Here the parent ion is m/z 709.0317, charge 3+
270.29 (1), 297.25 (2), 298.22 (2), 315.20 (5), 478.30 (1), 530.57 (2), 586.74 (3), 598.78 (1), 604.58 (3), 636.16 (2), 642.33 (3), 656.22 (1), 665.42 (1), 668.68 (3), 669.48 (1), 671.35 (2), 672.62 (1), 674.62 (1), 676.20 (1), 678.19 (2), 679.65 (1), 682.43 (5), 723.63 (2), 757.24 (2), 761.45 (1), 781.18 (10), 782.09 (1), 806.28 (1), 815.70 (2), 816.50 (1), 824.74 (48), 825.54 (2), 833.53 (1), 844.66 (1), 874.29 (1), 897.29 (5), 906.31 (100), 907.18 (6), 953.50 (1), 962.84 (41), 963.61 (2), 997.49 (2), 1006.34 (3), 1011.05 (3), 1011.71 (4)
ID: NSLYSDC[Carbamidomethyl]IIEDKTVVLQK (99%)
Modified residues: carbamidomethylation on C7
Calculated monoisotopic mass: 2124.0773 Da
Error: -1.9 ppm
Matched intensity: 78%
Bond coverage: 6 of 17
Observed mass: 2124.073 Da
Residues whose order the peaks leave open: C7-K18
Peak assignments:
ion	m/z
b3	315.20
y15³⁺	604.58
y16³⁺	642.33
y17³⁺	671.35
y12²⁺	723.63
y13²⁺	781.18
y14²⁺	824.74
y15-H2O²⁺	897.29
y15²⁺	906.31
y16²⁺	962.84
y17²⁺	1006.34

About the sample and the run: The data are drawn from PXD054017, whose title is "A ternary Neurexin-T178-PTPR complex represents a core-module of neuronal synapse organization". The study's record names Mus musculus and Rattus norvegicus. The sample: material: brain membrane fraction; genotype: NRX3 knockout; treatment: affinity purification with anti-NRX3; method: Orbitrap Elite, CID top10. Enzyme: trypsin. The fragmentation method was CID. Fragment tolerance: 0.5 m/z.